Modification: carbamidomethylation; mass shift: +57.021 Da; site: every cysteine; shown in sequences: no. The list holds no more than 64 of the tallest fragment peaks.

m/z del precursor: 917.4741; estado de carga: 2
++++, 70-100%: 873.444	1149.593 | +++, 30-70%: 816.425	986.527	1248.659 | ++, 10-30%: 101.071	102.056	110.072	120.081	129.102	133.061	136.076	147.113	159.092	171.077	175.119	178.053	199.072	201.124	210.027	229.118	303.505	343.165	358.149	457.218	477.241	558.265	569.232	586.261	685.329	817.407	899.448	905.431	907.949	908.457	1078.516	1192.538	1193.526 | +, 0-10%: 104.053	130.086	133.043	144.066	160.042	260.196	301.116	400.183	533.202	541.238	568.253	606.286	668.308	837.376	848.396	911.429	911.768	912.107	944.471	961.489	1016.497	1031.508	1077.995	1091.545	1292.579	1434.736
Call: VENGWVYLGPLESNTR
ID confidence: 90%
Other possibilities: n/a
Mods: none
Monoisotopic mass: 1832.9057 Da
Mass error: +15.2 ppm
Bonds covered: 11 of 15
Peaks accounted for:
| m/z | ion |
|---|---|
| 175.119 | y1 |
| 477.241 | y4 |
| 606.286 | y5 |
| 816.425 | y7 |
| 873.444 | y8 |
| 986.527 | y9 |
| 1149.593 | y10 |
| 1248.659 | y11 |
| 1434.736 | y12 |
| 229.118 | b2 |
| 343.165 | b3 |
| 400.183 | b4 |
| 586.261 | b5 |
| 685.329 | b6 |
| 848.396 | b7 |
| 961.489 | b8 |
| 568.253 | b5-H2O |
| 569.232 | b5-NH3 |
| 668.308 | b6-NH3 |
| 201.124 | a2 |
| 558.265 | a5 |
| 908.457 | prec-H2O++ |
| 301.116 | int(ENG) |
| 358.149 | int(NGW) |
| 457.218 | int(NGWV) |
| 102.056 | immonium E |
| 136.076 | immonium Y |
| 159.092 | immonium W |

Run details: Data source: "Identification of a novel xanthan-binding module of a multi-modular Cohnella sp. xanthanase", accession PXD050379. organism=Cohnella sp. Sample conditions: strain: 56 VKM B-36720; genome: JAZDQE000000000; material: culture supernatant (secretome); extract: in-gel tryptic digest. Enzymatic digestion was performed using trypsin. Fragment spectra were generated by HCD and measured on Q Exactive HF.